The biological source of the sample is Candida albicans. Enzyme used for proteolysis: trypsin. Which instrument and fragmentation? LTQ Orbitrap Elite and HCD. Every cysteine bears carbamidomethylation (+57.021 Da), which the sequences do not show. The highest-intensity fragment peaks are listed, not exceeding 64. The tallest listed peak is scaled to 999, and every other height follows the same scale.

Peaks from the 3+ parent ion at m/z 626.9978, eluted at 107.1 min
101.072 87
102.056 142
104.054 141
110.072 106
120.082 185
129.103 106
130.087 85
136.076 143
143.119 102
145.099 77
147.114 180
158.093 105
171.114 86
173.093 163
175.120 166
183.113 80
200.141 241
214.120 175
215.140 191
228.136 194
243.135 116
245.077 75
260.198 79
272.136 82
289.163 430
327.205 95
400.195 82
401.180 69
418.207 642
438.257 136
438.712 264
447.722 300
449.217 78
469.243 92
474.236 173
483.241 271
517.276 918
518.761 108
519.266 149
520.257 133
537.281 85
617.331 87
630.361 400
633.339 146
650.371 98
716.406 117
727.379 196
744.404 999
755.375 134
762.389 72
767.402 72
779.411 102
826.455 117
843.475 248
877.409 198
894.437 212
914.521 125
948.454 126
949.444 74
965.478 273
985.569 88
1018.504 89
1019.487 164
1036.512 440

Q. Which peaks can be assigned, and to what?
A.
  175.12 y1 +R
  289.16 y3 +GG
  418.21 y4 +E
  517.28 y5 +V
  630.36 y6 +L
  744.40 y7 +N
  843.48 y8 +V
  228.14 b2 +QV
  537.28 b5 +THA
  650.37 b6 +L
  779.41 b7 +E
  894.44 b8 +D
  447.72 b8^2+
  965.48 b9 +A
  483.24 b9^2+
  1036.51 b10 +A
  518.76 b10^2+
  158.09 y1-NH3
  272.14 y3-NH3
  400.20 y4-H2O
  401.18 y4-NH3
  727.38 y7-NH3
  826.46 y8-NH3
  449.22 b4-NH3
  519.27 b5-H2O
  520.26 b5-NH3
  633.34 b6-NH3
  762.39 b7-NH3
  877.41 b8-NH3
  438.71 b8-H2O^2+
  948.45 b9-NH3
  474.24 b9-H2O^2+
  1018.50 b10-H2O
  1019.49 b10-NH3
  101.07 a1
  200.14 a2
  143.12 int(AV-CO)
  171.11 int(AV)
  214.12 int(VN)
  215.14 int(LE-CO)
  243.14 int(LE)
  245.08 int(ED)
  327.21 int(VNL)
  102.06 E immonium
  110.07 H immonium

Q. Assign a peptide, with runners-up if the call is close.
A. QVTHALEDAAVNLVEGGR (99%)

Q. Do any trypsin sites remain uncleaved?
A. Missed sites: 0.

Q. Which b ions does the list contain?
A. b2, b5, b6, b7, b8, b9 and b10.

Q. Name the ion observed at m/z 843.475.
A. m/z 843.475 is due to y8, that is, the last 8 residues (VNLVEGGR), charge 1+.